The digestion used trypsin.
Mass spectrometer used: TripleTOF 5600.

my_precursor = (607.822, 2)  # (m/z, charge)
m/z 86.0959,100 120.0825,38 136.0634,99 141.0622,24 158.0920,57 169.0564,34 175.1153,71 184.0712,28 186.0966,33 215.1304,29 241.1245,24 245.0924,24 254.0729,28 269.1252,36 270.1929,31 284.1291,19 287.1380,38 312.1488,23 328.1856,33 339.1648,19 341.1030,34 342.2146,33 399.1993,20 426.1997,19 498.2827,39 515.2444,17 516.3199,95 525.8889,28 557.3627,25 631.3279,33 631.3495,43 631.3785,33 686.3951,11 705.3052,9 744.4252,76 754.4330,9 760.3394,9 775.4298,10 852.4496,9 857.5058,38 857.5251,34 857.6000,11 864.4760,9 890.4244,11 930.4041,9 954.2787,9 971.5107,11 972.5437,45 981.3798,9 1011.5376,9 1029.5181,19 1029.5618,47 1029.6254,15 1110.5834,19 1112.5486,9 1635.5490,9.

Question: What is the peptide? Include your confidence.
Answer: NAGDLLDVLER (almost certain)

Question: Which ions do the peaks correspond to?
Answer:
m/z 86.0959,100 [L/I immonium] 120.0825,38 [none] 136.0634,99 [none] 141.0622,24 [none] 158.0920,57 [a2+] 169.0564,34 [none] 175.1153,71 [none] 184.0712,28 [none] 186.0966,33 [none] 215.1304,29 [none] 241.1245,24 [none] 245.0924,24 [none] 254.0729,28 [none] 269.1252,36 [none] 270.1929,31 [none] 284.1291,19 [none] 287.1380,38 [y2-NH3+] 312.1488,23 [none] 328.1856,33 [none] 339.1648,19 [none] 341.1030,34 [b4-NH3+] 342.2146,33 [none] 399.1993,20 [none] 426.1997,19 [none] 498.2827,39 [none] 515.2444,17 [none] 516.3199,95 [y4+] 525.8889,28 [none] 557.3627,25 [none] 631.3279,33 [none] 631.3495,43 [y5+] 631.3785,33 [none] 686.3951,11 [none] 705.3052,9 [none] 744.4252,76 [y6+] 754.4330,9 [none] 760.3394,9 [none] 775.4298,10 [none] 852.4496,9 [none] 857.5058,38 [y7+] 857.5251,34 [none] 857.6000,11 [none] 864.4760,9 [none] 890.4244,11 [none] 930.4041,9 [none] 954.2787,9 [none] 971.5107,11 [none] 972.5437,45 [y8+] 981.3798,9 [none] 1011.5376,9 [y9-H2O+] 1029.5181,19 [none] 1029.5618,47 [y9+] 1029.6254,15 [none] 1110.5834,19 [none] 1112.5486,9 [none] 1635.5490,9 [none].

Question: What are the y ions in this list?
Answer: y4, y5, y6, y7, y8 and y9.

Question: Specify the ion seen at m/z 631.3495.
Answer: The ion observed at m/z 631.3495 is y5+. It represents the last 5 residues (DVLER), charge 1+.